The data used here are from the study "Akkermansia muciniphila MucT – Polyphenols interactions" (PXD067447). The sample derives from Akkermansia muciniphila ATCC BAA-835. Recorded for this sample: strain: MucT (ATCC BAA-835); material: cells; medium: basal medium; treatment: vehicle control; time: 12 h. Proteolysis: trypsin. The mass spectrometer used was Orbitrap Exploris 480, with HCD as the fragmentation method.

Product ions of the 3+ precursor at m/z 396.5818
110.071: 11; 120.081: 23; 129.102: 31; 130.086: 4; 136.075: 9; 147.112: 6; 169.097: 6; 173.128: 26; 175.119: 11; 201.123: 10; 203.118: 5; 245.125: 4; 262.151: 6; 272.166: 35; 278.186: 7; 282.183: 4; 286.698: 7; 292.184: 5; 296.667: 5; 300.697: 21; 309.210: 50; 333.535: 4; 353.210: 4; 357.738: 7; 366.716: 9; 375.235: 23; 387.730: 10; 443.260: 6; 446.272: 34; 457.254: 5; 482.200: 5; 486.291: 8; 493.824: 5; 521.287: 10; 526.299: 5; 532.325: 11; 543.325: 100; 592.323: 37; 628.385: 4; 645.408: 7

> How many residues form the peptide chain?
Residues: 10.

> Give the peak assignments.
175.12 = y1 +R | 262.15 = y2 +S | 375.24 = y3 +I | 446.27 = y4 +A | 543.33 = y5 +P | 272.17 = y5^2 | 129.10 = b2^2 +KK | 645.41 = b5 +QLF | 245.13 = y2-17 | 526.30 = y5-17 | 628.39 = b5-17 | 169.10 = internal-PA | 173.13 = internal-IS-28 | 201.12 = internal-IS | 282.18 = internal-PAI | 120.08 = Imm-F

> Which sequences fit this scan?
KKQLFPAISR (confidence 99%)

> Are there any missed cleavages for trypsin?
Yes; the enzyme missed 2, after K1 and K2.